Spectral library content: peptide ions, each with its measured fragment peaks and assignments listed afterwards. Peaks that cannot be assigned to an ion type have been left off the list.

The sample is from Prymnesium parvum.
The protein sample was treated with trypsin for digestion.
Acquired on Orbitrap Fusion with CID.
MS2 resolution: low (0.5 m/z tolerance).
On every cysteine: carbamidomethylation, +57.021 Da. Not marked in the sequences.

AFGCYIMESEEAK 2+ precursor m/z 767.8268
mass_to_charge: 1388.5 | i: 396 | ion: b12
mass_to_charge: 1316.5 | i: 4719 | ion: y11
mass_to_charge: 1260.6 | i: 461 | ion: y10 isotope
mass_to_charge: 1259.6 | i: 866 | ion: y10
mass_to_charge: 1188.5 | i: 581 | ion: b10
mass_to_charge: 1100.6 | i: 1776 | ion: y9 isotope
mass_to_charge: 1099.5 | i: 4319 | ion: y9
mass_to_charge: 1059.5 | i: 570 | ion: b9
mass_to_charge: 973.5 | i: 913 | ion: b8 isotope
mass_to_charge: 972.4 | i: 1794 | ion: b8
mass_to_charge: 937.4 | i: 2756 | ion: y8 isotope
mass_to_charge: 936.5 | i: 4861 | ion: y8
mass_to_charge: 844.3 | i: 700 | ion: b7 isotope
mass_to_charge: 843.5 | i: 2615 | ion: b7
mass_to_charge: 823.4 | i: 10000 | ion: y7
mass_to_charge: 758.8 | i: 3076 | ion: parent-H2O++
mass_to_charge: 713.3 | i: 2443 | ion: b6 isotope
mass_to_charge: 712.3 | i: 5122 | ion: b6
mass_to_charge: 693.3 | i: 1026 | ion: y6 isotope
mass_to_charge: 692.3 | i: 4346 | ion: y6
mass_to_charge: 684.4 | i: 1085 | ion: a6
mass_to_charge: 658.8 | i: 1365 | ion: y11++
mass_to_charge: 649.8 | i: 403 | ion: y11-H2O++
mass_to_charge: 630.3 | i: 995 | ion: y10++
mass_to_charge: 600.2 | i: 468 | ion: b5 isotope
mass_to_charge: 599.2 | i: 2737 | ion: b5
mass_to_charge: 571.1 | i: 933 | ion: a5
mass_to_charge: 564.2 | i: 635 | ion: y5 isotope
mass_to_charge: 563.3 | i: 3799 | ion: y5
mass_to_charge: 476.2 | i: 1458 | ion: y4
mass_to_charge: 436.2 | i: 858 | ion: b4
mass_to_charge: 408.1 | i: 519 | ion: a4
mass_to_charge: 347.2 | i: 965 | ion: y3
mass_to_charge: 329.2 | i: 456 | ion: y3-H2O
mass_to_charge: 276.1 | i: 403 | ion: b3
mass_to_charge: 219.2 | i: 473 | ion: b2
Conf.: confident, 99%

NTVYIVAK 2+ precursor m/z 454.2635
mass_to_charge: 693.5 | i: 2803 | ion: y6 isotope
mass_to_charge: 692.5 | i: 5158 | ion: y6
mass_to_charge: 690.5 | i: 509 | ion: b6
mass_to_charge: 594.4 | i: 1599 | ion: y5 isotope
mass_to_charge: 593.4 | i: 4405 | ion: y5
mass_to_charge: 445.3 | i: 10000 | ion: parent-H2O++
mass_to_charge: 397.2 | i: 254 | ion: y7++
mass_to_charge: 317.2 | i: 244 | ion: y3
mass_to_charge: 315.2 | i: 1639 | ion: b3
mass_to_charge: 287.1 | i: 450 | ion: a3
mass_to_charge: 218.2 | i: 360 | ion: y2
mass_to_charge: 216.1 | i: 3158 | ion: b2
mass_to_charge: 188.1 | i: 1438 | ion: a2
Conf.: confident, 99%

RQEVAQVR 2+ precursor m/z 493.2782
mass_to_charge: 812.4 | i: 1006 | ion: y7-NH3
mass_to_charge: 811.3 | i: 874 | ion: b7
mass_to_charge: 712.2 | i: 803 | ion: b6
mass_to_charge: 701.5 | i: 817 | ion: y6
mass_to_charge: 572.4 | i: 1864 | ion: y5
mass_to_charge: 484.8 | i: 10000 | ion: parent-H2O++
mass_to_charge: 414.4 | i: 579 | ion: b3
mass_to_charge: 285.3 | i: 753 | ion: b2
mass_to_charge: 274.1 | i: 635 | ion: y2
mass_to_charge: 175.2 | i: 2632 | ion: y1
mass_to_charge: 158.0 | i: 549 | ion: y1-NH3
mass_to_charge: 157.2 | i: 508 | ion: y1-H2O
Conf.: confident, 98%